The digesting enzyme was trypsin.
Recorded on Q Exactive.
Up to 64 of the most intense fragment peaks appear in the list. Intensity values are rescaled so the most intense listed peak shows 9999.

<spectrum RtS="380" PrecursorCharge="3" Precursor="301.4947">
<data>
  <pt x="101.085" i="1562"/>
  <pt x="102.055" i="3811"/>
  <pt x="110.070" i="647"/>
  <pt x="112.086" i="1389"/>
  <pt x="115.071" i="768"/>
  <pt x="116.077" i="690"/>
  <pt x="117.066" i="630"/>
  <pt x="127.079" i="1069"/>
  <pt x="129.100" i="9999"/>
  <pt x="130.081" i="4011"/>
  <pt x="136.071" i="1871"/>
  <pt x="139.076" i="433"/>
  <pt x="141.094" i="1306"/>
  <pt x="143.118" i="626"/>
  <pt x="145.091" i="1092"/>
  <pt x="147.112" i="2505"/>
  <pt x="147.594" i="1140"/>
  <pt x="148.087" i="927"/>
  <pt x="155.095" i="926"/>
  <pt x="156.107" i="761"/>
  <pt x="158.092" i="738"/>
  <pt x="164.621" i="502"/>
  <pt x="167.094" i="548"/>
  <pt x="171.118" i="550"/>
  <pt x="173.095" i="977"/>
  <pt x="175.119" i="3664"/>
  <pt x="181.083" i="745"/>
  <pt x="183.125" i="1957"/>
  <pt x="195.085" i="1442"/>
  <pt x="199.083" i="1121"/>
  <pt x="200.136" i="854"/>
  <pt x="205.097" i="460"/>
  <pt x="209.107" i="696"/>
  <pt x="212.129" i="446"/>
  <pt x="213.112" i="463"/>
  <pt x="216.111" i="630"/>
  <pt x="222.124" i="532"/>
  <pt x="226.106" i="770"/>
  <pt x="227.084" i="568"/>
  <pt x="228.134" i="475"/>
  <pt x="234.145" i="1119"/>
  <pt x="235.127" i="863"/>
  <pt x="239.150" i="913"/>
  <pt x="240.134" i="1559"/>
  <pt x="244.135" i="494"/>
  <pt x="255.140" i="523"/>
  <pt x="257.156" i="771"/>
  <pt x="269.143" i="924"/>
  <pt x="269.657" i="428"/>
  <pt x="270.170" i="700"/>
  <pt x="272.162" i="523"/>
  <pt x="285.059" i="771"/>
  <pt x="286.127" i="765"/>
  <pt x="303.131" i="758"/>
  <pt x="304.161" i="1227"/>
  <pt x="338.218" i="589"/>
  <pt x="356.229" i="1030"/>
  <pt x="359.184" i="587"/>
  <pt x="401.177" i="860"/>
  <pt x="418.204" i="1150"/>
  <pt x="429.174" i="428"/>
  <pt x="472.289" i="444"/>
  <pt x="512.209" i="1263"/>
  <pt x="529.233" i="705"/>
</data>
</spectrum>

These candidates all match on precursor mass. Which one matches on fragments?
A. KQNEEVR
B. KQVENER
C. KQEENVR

KQVENER, listed as B.

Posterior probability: 98%
Assigned peaks:
102.055  E immonium
112.086  R-NH3 immonium
158.092  y1-NH3
175.119  y1
216.111  y5^3
239.150  b2-H2O
240.134  b2-NH3
304.161  y2
338.218  b3-H2O
356.229  b3
401.177  y3-NH3
418.204  y3
529.233  y4-H2O